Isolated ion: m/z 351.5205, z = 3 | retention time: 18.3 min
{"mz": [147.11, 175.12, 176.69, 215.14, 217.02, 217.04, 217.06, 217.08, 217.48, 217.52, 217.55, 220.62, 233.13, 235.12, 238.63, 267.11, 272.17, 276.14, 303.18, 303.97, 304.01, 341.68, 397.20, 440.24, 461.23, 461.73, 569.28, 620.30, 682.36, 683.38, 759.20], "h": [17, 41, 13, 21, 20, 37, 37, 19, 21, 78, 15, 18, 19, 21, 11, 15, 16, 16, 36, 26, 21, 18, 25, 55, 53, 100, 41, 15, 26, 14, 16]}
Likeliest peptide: IQELEHQR (almost certain)
Theoretical neutral mass: 1051.5411 Da
Error: -1.3 ppm
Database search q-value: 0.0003
Residues the ladder does not order: I1-E3
Ions assigned:
  461.73 y7-NH3++
  440.24 y3+
  461.23 y7-H2O++
  569.28 y4+
  175.12 y1+
  303.18 y2+
  682.36 y5+
  397.20 y6-H2O++
  220.62 y3++
  341.68 y5++
  276.14 y4-H2O++
  267.11 internal-EH

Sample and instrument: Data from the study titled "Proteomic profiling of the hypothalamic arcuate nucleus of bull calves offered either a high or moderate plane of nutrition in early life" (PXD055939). Biological source: Bos taurus. Experimental condition: material: hypothalamic arcuate nucleus. Proteins were cut into peptides with trypsin. Fragment spectra were generated by HCD and measured on Q Exactive HF.